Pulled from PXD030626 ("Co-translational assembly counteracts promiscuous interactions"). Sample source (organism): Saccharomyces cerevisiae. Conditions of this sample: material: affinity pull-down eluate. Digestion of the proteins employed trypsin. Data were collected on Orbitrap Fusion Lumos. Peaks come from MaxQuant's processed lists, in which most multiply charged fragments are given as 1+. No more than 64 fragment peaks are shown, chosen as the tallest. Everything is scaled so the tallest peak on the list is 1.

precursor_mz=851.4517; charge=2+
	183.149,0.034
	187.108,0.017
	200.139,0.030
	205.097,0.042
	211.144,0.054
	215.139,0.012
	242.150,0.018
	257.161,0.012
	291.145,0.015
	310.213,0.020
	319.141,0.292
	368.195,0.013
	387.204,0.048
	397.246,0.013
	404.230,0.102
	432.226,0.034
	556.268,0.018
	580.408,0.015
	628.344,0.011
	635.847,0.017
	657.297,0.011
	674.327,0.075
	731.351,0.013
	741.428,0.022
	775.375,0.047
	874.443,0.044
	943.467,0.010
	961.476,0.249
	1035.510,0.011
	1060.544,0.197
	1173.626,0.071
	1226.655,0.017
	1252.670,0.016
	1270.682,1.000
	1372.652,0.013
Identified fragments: y5 674.327; y6 +T 775.375; y7 +V 874.443; y8 +S 961.476; y9 +V 1060.544; y10 +L 1173.626; y11 +P 1270.682; y11 2+ 635.847; b2 +FG 205.097; b3 +N 319.141; b4 +I 432.226; b7 +PLV 741.428; y5-NH3 657.297; y8-H2O 943.467; y11-H2O 1252.670; a3 291.145; a4 404.230; internal-IP-CO 183.149; internal-VS 187.108; internal-IP 211.144; internal-PLV 310.213; internal-PLVS 397.246
First choice: FGNIPLVSVTPWSER
Chance of being right: 99%
Calculated mass: 1700.8886 Da
Mass error: +0.1 ppm
Cleavages seen: 9 of 14
Protein's organism: Saccharomyces cerevisiae
Residues the ladder does not order: F1-G2, P11-R15